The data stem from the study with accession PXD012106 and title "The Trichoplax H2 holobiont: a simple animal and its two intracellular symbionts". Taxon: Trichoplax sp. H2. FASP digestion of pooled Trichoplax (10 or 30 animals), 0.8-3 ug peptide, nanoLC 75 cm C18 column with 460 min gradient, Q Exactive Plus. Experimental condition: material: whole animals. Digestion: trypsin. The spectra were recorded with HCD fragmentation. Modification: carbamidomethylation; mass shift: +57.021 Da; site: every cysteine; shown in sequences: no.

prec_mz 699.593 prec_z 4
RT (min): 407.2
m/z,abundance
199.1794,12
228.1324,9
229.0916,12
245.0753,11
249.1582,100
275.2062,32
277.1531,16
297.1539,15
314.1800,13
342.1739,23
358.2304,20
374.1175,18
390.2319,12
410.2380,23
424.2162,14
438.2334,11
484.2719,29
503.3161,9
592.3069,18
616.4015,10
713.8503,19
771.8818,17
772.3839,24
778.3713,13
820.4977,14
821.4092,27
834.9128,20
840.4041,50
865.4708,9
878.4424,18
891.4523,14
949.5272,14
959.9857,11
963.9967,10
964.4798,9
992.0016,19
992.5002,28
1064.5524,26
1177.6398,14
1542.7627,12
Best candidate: YIDEEVQHLLEGADTDHDGRLTIR, probability 0.90
Mods: none | Molecular formula: C119H187N35O43 | Bond coverage: 8 of 23 | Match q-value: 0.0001 | From protein: Reticulocalbin-3 (TRIADDRAFT_37183, B3RNM3) | Residues: 269-292
Interpreted peaks: 228.1324 is internal VQ, 245.0753 is internal DE, 249.1582 is a(2), 277.1531 is b(2), 358.2304 is y(6) 2+, 374.1175 is internal DEE, 484.2719 is y(8) 2+, 592.3069 is y(10) 2+, 778.3713 is y(14) 2+, 834.9128 is y(15) 2+, 840.4041 is y(22) 3+, 891.4523 is y(16) 2+, 949.5272 is y(8)-H2O, 959.9857 is y(17) 2+, 1064.5524 is y(9)-H2O